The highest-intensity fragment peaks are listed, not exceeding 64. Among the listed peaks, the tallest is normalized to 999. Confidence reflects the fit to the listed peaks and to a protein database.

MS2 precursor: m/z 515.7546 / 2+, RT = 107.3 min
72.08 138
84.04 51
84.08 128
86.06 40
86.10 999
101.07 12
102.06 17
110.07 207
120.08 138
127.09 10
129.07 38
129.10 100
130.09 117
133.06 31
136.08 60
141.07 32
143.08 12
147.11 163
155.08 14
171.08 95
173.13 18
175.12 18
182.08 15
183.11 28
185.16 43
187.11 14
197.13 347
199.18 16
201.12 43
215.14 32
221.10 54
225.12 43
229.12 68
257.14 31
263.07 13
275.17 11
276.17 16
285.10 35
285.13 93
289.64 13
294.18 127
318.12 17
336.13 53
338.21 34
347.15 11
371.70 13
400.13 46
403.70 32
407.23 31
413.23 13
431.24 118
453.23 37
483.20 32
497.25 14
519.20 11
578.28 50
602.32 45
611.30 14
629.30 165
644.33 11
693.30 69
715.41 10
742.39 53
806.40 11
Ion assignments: 147.11 (y1 +K); 294.18 (y2 +F); 431.24 (y3 +H); 578.28 (y4 +M(ox)); 289.64 (y4^2+); 693.30 (y5 +D); 347.15 (y5^2+); 403.70 (y6^2+ +L); 225.12 (b2 +(pyro)-QL); 338.21 (b3 +L); 453.23 (b4 +D); 129.10 (y1-18); 130.09 (y1-17); 276.17 (y2-18); 413.23 (y3-18); 629.30 (y5-64); 742.39 (y6-64); 371.70 (y6-64^2+); 84.04 (a1); 197.13 (a2); 201.12 (internal LD-28); 229.12 (internal LD); 257.14 (internal HF-28); 263.07 (internal DM(ox)); 285.10 (internal M(ox)H); 285.13 (internal HF); 400.13 (internal DM(ox)H); 84.08 (K-17 immonium); 86.10 (L/I immonium); 101.07 (Q immonium); 110.07 (H immonium); 120.08 (F immonium)
First choice: (pyro)-QLLDM(ox)HFK
Certainty: near certain, 99%
Formula: C47H71N11O13S
Calculated mass: 1029.4954 Da
Error: -0.7 ppm
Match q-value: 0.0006
Taxon: Homo sapiens
Order not shown by the fragments: Q1-L2

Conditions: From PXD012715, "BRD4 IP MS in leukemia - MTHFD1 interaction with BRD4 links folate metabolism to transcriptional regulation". Source species: Homo sapiens. The proteins were cleaved with trypsin. The fragmentation method was HCD, and the measurements were made on Q Exactive.